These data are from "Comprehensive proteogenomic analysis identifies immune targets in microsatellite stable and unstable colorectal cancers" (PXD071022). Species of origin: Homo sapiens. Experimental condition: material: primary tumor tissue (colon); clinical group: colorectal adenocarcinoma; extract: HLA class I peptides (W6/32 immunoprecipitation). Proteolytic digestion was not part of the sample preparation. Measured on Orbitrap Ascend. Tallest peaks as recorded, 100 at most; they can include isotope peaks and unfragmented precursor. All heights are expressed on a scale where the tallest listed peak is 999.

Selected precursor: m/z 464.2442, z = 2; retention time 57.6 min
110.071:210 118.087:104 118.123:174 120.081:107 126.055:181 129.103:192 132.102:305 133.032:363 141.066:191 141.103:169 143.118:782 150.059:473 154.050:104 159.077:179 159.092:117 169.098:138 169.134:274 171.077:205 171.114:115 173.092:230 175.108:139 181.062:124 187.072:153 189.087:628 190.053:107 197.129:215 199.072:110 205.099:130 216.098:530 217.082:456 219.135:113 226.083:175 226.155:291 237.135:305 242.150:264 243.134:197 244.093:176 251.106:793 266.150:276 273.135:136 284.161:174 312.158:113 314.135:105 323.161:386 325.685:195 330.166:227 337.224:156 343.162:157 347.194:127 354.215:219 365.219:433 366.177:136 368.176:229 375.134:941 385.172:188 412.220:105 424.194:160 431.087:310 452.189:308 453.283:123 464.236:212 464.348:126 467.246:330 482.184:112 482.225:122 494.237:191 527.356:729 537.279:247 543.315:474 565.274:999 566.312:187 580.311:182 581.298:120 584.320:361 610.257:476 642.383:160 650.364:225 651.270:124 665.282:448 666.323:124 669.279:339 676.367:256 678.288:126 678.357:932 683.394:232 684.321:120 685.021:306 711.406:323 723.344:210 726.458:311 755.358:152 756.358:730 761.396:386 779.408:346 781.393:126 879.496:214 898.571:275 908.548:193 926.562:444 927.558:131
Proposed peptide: SEPAPVSQL (90%)
Calculated mass: 926.4709 Da | Intensity explained: 14% | Organism: Homo sapiens | Precursor neutral mass: 926.474 Da | Stretches of unproven order: S1-E2, S7-Q8
Peaks accounted for: 189.087 [a2], 543.315 [y5], 217.082 [b2], 711.406 [y7], 132.102 [y1], 242.150 [y2-H2O], 330.166 [y3-NH3], 243.134 [y2-NH3], 385.172 [b4], 347.194 [y3], 482.225 [b5], 581.298 [b6], 199.072 [b2-H2O], 314.135 [b3]
Apparently also in the isolation window: AGADHIITM/2 at m/z 464.73, with 150.059 [y1], 251.106 [y2], 452.189 [b5], 565.274 [b6], 678.357 [b7], 779.408 [b8]